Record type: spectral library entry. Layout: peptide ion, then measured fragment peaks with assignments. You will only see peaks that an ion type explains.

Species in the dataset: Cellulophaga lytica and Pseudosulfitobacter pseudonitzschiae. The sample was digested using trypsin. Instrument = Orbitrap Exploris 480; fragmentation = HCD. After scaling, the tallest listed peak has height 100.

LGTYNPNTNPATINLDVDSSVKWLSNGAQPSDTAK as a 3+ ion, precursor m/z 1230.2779
(129.102, 7) (y1-H2O);(136.076, 11) (immonium Y);(212.103, 6) (internal-NP);(265.119, 4) (internal-TY);(272.161, 9) (b3);(278.115, 8) (internal-YN);
(319.198, 13) (y3);(417.213, 7) (b4-H2O);(427.194, 16) (internal-NPNT);(436.183, 10) (internal-GTYN);(531.255, 17) (b5-H2O);(532.244, 24) (b5-NH3);
(549.267, 31) (b5);(618.310, 61) (y6);(629.296, 5) (b6-NH3);(729.339, 5) (y7-NH3);(743.337, 6) (b7-NH3);(746.373, 8) (y7);
(751.883, 7) (y14(2+));(760.363, 6) (b7);(843.400, 5) (b8-H2O);(844.386, 7) (b8-NH3);(861.409, 7) (b8);(874.429, 10) (y9);
(888.454, 10) (y17(2+));(958.444, 11) (b9-NH3);(975.454, 11) (b9);(988.473, 10) (y10);(995.508, 5) (y19(2+));(1053.018, 9) (y20(2+));
(1075.507, 24) (y11);(1109.542, 7) (y21(2+));(1166.564, 26) (y22(2+));(1223.115, 8) (y23(2+));(1224.256, 8) (precursor-H2O(3+));(1273.657, 14) (y24(2+));
(1309.177, 5) (y25(2+));(1348.697, 8) (y26-H2O(2+));(1349.182, 11) (y26-NH3(2+));(1357.691, 100) (b13);(1374.670, 21) (y13);(1414.714, 26) (y27(2+));
(1465.241, 13) (y28(2+));(1561.798, 5) (y30-H2O(2+));(1562.272, 15) (y30-NH3(2+));(1570.781, 70) (y30(2+));(1619.295, 5) (b31-H2O(2+));(1627.811, 6) (y31(2+))
Certainty: 99%

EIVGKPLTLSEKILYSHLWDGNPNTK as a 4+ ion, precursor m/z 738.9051
(102.055, 5) (a1);(110.071, 39) (immonium H);(129.102, 79) (y1-H2O);(136.075, 5) (immonium Y);(147.113, 9) (y1);(159.092, 4) (immonium W);
(183.149, 6) (internal-PL-CO);(186.124, 40) (internal-GK);(211.143, 5) (internal-PL);(212.103, 5) (internal-NP);(215.139, 100) (a2);(225.124, 10) (b2-H2O);
(243.134, 46) (b2);(248.161, 12) (y2);(285.193, 17) (internal-VGK);(312.193, 5) (internal-PLT);(324.193, 7) (b3-H2O);(342.203, 5) (b3);
(442.229, 7) (y4-NH3);(459.257, 27) (y4);(591.286, 9) (y10(2+));(595.986, 6) (y15(3+));(630.320, 26) (y6);(634.804, 6) (y11(2+));
(637.032, 11) (b17(3+));(668.006, 5) (y17(3+));(674.732, 5) (b18(3+));(678.375, 21) (y24(4+));(678.621, 24) (y24(4+)+i);(695.923, 4) (b13-H2O(2+));
(704.923, 4) (b13(2+));(706.645, 5) (y25(4+));(706.891, 7) (y25(4+)+i);(716.330, 11) (y12(2+));(734.400, 63) (precursor-H2O(4+));(734.651, 91) (precursor-NH3(4+));
(734.902, 71) (precursor-NH3(4+)+i);(745.349, 36) (y7);(772.879, 18) (y13(2+));(809.434, 64) (y21(3+));(820.493, 8) (b8-H2O);(829.421, 24) (y14(2+));
(838.504, 4) (b8);(852.133, 6) (y22(3+));(852.464, 10) (y22(3+)+i);(871.141, 26) (y23(3+));(877.512, 7) (b16-H2O(2+));(886.519, 7) (b16(2+));
(893.472, 11) (y15(2+));(904.160, 32) (y24(3+));(931.428, 80) (y8);(946.040, 6) (b17-H2O(2+));(955.047, 8) (b17(2+));(957.993, 8) (y16(2+));
(1001.508, 17) (y17(2+));(1044.513, 25) (y9);(1058.060, 8) (y18(2+));(1108.580, 12) (y19(2+));(1149.658, 4) (b11-H2O);(1167.661, 4) (b11);
(1181.568, 5) (y10);(1213.644, 28) (y21(2+));(1268.601, 6) (y11)
Certainty: 99%

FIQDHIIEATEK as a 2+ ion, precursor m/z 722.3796
(101.071, 22) (immonium Q);(102.055, 10) (immonium E);(110.071, 9) (immonium H);(120.081, 42) (immonium F);(129.102, 29) (y1-H2O);(130.086, 19) (y1-NH3);
(147.113, 38) (y1);(233.165, 100) (a2);(242.150, 3) (internal-IQ);(244.093, 10) (internal-QD);(251.150, 3) (internal-HI);(253.093, 5) (internal-DH);
(258.145, 20) (y2-H2O);(261.160, 28) (b2);(276.156, 20) (y2);(357.178, 4) (internal-IQD);(366.177, 6) (internal-DHI);(377.203, 22) (y3);
(381.152, 7) (internal-QDH);(389.218, 10) (b3);(430.231, 6) (y4-H2O);(448.240, 30) (y4);(470.759, 16) (y8(2+));(479.263, 3) (internal-DHII);
(493.278, 2) (internal-HIIE);(494.235, 8) (internal-IQDH);(498.761, 4) (b8(2+));(504.247, 10) (b4);(528.274, 8) (y9(2+));(559.273, 6) (y5-H2O);
(575.795, 3) (b10-H2O(2+));(577.283, 31) (y5);(583.297, 44) (y10-H2O(2+));(583.791, 54) (y10-NH3(2+));(592.302, 45) (y10(2+));(613.310, 22) (a5);
(639.839, 4) (y11-H2O(2+));(640.333, 3) (y11-NH3(2+));(641.305, 37) (b5);(648.844, 37) (y11(2+));(672.359, 4) (y6-H2O);(690.367, 56) (y6);
(713.372, 25) (precursor-H2O(2+));(726.394, 14) (a6);(754.389, 42) (b6);(803.452, 38) (y7);(849.454, 3) (b7-H2O);(867.473, 27) (b7);
(922.495, 3) (y8-H2O);(940.511, 45) (y8);(996.516, 30) (b8);(1055.537, 53) (y9);(1067.553, 19) (b9);(1150.589, 16) (b10-H2O);
(1165.588, 11) (y10-H2O);(1166.572, 24) (y10-NH3);(1168.598, 10) (b10);(1183.596, 55) (y10);(1279.635, 9) (b11-H2O);(1297.646, 10) (b11)
Certainty: 99%

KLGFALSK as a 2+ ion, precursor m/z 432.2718
(101.107, 7) (a1);(120.081, 8) (immonium F);(129.102, 100) (y1-H2O);(130.086, 11) (y1-NH3);(147.113, 18) (y1);(171.113, 1) (internal-LG);
(201.122, 1) (y4-NH3(2+));(205.097, 2) (internal-GF);(214.191, 3) (a2);(216.135, 7) (y2-H2O);(224.175, 4) (b2-H2O);(225.159, 5) (b2-NH3);
(234.145, 27) (y2);(242.186, 5) (b2);(276.134, 15) (internal-GFA);(282.181, 1) (b3-NH3);(299.209, 1) (b3);(318.182, 5) (internal-LGF);
(347.229, 12) (y3);(389.219, 14) (internal-LGFA);(418.266, 10) (y4);(423.262, 4) (precursor-H2O(2+));(423.758, 37) (precursor-NH3(2+));(429.249, 1) (b4-NH3);
(446.276, 2) (b4);(489.318, 2) (a5);(500.288, 5) (b5-NH3);(517.314, 8) (b5);(565.333, 6) (y5);(602.405, 6) (a6);
(613.372, 3) (b6-NH3);(622.356, 89) (y6);(630.398, 10) (b6);(689.431, 2) (a7);(699.418, 3) (b7-H2O);(700.408, 2) (b7-NH3);
(717.432, 9) (b7);(735.440, 81) (y7)
Certainty: 99%